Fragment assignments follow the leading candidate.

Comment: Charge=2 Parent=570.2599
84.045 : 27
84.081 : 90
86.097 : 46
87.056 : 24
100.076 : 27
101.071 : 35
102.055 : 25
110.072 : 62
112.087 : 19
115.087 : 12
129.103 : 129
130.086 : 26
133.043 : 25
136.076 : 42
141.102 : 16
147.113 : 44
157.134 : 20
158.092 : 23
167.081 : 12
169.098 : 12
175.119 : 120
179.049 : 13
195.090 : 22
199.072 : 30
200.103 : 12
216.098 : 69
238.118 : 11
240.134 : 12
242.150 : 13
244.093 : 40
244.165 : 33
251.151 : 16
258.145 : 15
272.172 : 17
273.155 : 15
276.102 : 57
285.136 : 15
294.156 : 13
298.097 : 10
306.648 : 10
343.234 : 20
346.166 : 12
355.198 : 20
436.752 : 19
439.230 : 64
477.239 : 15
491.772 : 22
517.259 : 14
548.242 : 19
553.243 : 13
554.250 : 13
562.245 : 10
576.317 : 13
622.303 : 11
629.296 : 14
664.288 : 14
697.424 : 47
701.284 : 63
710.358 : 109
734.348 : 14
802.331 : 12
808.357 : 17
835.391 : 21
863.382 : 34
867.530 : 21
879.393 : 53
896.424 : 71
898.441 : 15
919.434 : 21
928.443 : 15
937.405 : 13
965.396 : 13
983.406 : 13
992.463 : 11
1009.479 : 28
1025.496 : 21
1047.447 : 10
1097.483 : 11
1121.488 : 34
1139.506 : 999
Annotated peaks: 175.119 (y1 +R); 439.230 (y3 +TY); 710.358 (y5 +RD); 896.424 (y7 +AD); 244.093 (b2 +[Carbamidomethyl]-GE); 701.284 (b6); 802.331 (b7 +T); 965.396 (b8 +Y); 158.092 (y1-NH3); 808.357 (y6-NH3); 879.393 (y7-NH3); 87.056 (a1); 216.098 (a2); 937.405 (a8); 1139.506 (prec); 84.045 (Imm-E-H2O); 102.055 (Imm-E); 112.087 (Imm-R-NH3); 136.076 (Imm-Y)
Best hit: [Carbamidomethyl]-GEADRDTYR
Probability: 55%
Other contenders: GE[Carbamidomethyl]ADRDTYR, 10%

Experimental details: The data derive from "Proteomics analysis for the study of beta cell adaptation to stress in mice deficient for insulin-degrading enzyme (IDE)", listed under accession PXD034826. Sampled organism(s): Mus musculus. The sample: strain: NOD; material: pancreatic islets. enzyme=trypsin. Spectra were acquired on timsTOF. Where isotope peaks gave a fragment's charge, it was converted to its singly charged m/z.